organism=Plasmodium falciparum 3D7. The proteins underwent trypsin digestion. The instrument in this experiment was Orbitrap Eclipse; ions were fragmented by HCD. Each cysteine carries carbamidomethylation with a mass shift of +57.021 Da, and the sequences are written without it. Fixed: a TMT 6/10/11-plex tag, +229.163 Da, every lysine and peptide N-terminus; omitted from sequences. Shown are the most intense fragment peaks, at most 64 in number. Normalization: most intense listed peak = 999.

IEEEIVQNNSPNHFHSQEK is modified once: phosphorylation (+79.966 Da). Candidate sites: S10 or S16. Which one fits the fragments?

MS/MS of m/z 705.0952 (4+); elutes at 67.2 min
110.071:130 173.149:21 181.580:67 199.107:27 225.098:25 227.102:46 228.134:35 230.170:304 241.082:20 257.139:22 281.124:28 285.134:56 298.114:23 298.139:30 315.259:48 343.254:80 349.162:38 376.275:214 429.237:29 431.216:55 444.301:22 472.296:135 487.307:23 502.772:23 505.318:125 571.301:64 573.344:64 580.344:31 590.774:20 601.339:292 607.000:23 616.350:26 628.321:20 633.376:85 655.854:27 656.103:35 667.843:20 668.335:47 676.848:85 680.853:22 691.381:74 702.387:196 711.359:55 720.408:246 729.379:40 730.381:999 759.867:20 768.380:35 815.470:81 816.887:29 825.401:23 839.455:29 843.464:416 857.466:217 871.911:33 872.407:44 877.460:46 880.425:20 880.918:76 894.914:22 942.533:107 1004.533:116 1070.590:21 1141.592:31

Result: site S10, IEEEIVQNNS[Phospho]PNHFHSQEK. The site that agrees with y4 at 720.408, y5 at 857.466 and y6 at 1004.533 is S10 and not S16.

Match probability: 0.99
Peak assignments: imm(H) at 110.071 | internal HS at 225.098 | internal VQ at 228.134 | tag ion at 230.170 | internal HF-CO at 257.139 | internal HF at 285.134 | a1 at 315.259 | b1 at 343.254 | internal PNH at 349.162 | y1 at 376.275 | y5^2 at 429.237 | a2 at 444.301 | b2 at 472.296 | y2-H2O at 487.307 | y6^2 at 502.772 | y2 at 505.318 | y7^2 at 571.301 | a3 at 573.344 | b3 at 601.339 | y3-NH3 at 616.350 | y8^2 at 628.321 | y3 at 633.376 | y9-H2O^2 at 667.843 | y9-NH3^2 at 668.335 | y9^2 at 676.848 | a4 at 702.387 | y10-H3PO4^2 at 711.359 | y4 at 720.408 | b4 at 730.381 | y11-H3PO4^2 at 768.380 | a5 at 815.470 | y12-H3PO4^2 at 825.401 | y5-H2O at 839.455 | b5 at 843.464 | y5 at 857.466 | b6 at 942.533 | y6 at 1004.533 | b7 at 1070.590 | y7 at 1141.592